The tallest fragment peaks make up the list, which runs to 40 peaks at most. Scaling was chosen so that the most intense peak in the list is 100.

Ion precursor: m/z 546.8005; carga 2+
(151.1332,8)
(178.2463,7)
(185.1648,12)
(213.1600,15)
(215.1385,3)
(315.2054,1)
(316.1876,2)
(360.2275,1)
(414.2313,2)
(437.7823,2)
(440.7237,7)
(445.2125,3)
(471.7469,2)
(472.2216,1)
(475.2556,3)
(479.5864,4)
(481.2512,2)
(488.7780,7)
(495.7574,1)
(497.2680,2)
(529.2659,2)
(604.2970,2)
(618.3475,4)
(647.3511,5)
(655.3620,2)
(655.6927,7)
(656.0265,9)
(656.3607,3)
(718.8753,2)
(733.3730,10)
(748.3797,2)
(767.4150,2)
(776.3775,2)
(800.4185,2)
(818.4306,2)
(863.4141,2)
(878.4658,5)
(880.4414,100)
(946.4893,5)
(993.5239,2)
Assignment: VIFDETLQK (almost certain, 99%)
Elemental formula: C50H81N11O16
Protein: Activating signal cointegrator 1 complex subunit 2 (ASCC2, Q9H1I8)
Measured neutral mass: 1091.586 Da
Annotated peaks: 618.3475: y5, 733.3730: y6, 880.4414: y7, 440.7237: y7^2, 993.5239: y8, 497.2680: y8^2, 213.1600: b2, 360.2275: b3, 475.2556: b4, 604.2970: b5, 818.4306: b7, 946.4893: b8, 863.4141: y7-NH3, 800.4185: b7-H2O, 185.1648: a2, 215.1385: int. TL

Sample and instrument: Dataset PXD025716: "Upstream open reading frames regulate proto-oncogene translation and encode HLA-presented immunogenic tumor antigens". Species of origin: Homo sapiens. Recorded for this sample: material: CD34-enriched hematopoietic progenitor cells from mobilized blood; clinical group: benign (no hematological malignancy); extract: HLA class I peptides (W6/32 immunoaffinity); method: nano-LC-MS/MS, Orbitrap Fusion Lumos, CID, positive. Digestion protocol: none (no protease). MS2 fragmentation method: CID.